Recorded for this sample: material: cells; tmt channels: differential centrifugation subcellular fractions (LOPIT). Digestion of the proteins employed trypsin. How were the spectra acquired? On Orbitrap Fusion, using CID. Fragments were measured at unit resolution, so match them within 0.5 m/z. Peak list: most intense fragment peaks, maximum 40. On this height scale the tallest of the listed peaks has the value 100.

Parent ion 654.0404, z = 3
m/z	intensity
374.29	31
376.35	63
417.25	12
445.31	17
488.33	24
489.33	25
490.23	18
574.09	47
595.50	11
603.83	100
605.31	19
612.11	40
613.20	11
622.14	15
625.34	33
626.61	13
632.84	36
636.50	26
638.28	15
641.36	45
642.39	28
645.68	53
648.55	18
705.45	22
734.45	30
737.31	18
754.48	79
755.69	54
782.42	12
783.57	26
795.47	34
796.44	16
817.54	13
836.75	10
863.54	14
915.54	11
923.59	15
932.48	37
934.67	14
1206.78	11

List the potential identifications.
(tmt)-LLGQLPWQGLHAQNR - secure

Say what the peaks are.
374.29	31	unknown
376.35	63	unknown
417.25	12	y3+
445.31	17	unknown
488.33	24	y4+
489.33	25	unknown
490.23	18	unknown
574.09	47	unknown
595.50	11	unknown
603.83	100	y10++
605.31	19	unknown
612.11	40	b9++
613.20	11	unknown
622.14	15	unknown
625.34	33	y5+
626.61	13	unknown
632.84	36	unknown
636.50	26	unknown
638.28	15	unknown
641.36	45	b4+
642.39	28	unknown
645.68	53	unknown
648.55	18	unknown
705.45	22	unknown
734.45	30	unknown
737.31	18	unknown
754.48	79	b5+
755.69	54	unknown
782.42	12	unknown
783.57	26	unknown
795.47	34	y7+
796.44	16	y7+ iso1
817.54	13	unknown
836.75	10	b13++
863.54	14	unknown
915.54	11	unknown
923.59	15	y8+
932.48	37	unknown
934.67	14	unknown
1206.78	11	y10+

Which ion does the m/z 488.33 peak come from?
The peak at m/z 488.33 is y4+: the last 4 residues (AQNR), charge 1+.